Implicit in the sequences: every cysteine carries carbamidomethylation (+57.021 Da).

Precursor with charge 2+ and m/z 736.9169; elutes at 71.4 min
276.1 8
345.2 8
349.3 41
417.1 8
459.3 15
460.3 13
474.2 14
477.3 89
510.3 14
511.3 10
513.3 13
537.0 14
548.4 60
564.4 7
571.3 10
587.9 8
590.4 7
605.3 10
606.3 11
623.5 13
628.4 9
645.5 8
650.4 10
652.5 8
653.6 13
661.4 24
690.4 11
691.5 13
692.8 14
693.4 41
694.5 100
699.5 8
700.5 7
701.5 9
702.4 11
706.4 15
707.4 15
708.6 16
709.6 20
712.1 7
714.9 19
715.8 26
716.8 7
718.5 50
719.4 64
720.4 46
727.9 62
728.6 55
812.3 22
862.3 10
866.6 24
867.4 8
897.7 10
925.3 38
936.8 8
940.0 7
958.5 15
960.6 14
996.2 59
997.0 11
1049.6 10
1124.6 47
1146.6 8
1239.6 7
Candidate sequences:
- LAAAWDALIAQPAR(+6) [99%]
Modifications: a heavy SILAC label on R14
Explained intensity: 33%
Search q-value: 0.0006
Protein: ADP-dependent glucokinase (Adpgk, Q8VDL4)
Residues whose order the peaks leave open: L1-A4, P12-R14
Annotation:
mz,ion
349.3,y3
459.3,y4-H2O
477.3,y4
513.3,b5
548.4,y5
628.4,b6
661.4,y6
699.5,b7
727.9,precursor-H2O^2
812.3,b8
925.3,b9
960.6,y9
1124.6,b11
1146.6,y10

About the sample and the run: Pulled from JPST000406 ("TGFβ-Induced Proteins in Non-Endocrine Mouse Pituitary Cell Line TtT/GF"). Taxonomy: Mus musculus. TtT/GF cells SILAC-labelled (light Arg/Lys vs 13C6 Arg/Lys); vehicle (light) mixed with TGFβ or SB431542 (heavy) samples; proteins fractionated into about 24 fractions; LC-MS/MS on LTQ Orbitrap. Sample conditions: strain: TtT/GF; material: cultured cells; silac mix: vehicle (light) and TGFβ (heavy); fraction: fraction 11. The sample was digested using trypsin. The measurements were made on LTQ Orbitrap. MS2 resolution: low (0.5 m/z tolerance).